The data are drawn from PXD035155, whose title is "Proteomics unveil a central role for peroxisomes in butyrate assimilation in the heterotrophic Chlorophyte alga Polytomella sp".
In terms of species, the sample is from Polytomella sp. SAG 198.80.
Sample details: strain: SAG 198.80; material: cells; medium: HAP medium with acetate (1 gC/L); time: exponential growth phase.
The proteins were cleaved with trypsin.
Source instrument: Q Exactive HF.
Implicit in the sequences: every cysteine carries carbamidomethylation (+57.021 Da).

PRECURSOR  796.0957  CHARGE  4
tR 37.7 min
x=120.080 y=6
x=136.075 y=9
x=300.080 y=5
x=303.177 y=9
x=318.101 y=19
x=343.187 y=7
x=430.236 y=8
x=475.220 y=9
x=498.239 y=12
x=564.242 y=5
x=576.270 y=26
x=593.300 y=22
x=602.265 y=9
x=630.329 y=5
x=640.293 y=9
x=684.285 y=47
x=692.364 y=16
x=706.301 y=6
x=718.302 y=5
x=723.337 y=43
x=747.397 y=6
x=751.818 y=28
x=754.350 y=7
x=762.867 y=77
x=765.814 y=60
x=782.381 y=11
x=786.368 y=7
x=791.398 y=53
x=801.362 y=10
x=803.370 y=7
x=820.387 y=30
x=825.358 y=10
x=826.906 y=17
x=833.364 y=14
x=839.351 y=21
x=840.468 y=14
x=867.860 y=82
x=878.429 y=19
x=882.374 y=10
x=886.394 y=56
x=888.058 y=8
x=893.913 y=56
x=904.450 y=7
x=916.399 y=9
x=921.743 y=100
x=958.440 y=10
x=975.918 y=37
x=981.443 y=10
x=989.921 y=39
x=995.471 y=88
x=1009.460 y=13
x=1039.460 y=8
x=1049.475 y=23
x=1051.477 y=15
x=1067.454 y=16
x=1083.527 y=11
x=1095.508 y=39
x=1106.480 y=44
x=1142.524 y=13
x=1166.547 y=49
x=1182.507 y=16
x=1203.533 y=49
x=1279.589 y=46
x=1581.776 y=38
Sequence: GVHGDHDRYESNYFGPFPGYYFTGDGAR (prob. 0.99)
PTMs: none
Chemical formula: C145H189N39O44
Precursor mass error: -6.7 ppm
Share of listed intensity explained: 35%
Backbone bonds with an ion: 13 of 27
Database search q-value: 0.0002
Protein match: acetate--CoA ligase (PPAR00522_LOCUS4459, A0A7S0UP38)
Position in protein: 123-150
Peak identities: 120.080 -> imm F; 136.075 -> imm Y; 303.177 -> y3; 475.220 -> y5; 576.270 -> y6; 602.265 -> y11²⁺; 684.285 -> b12²⁺; 706.301 -> y7-NH3; 723.337 -> y7; 765.814 -> b13²⁺; 839.351 -> b14²⁺; 867.860 -> b15²⁺; 886.394 -> y8; 916.399 -> b16²⁺; 989.921 -> b17²⁺; 1049.475 -> y9; 1106.480 -> y10; 1203.533 -> y11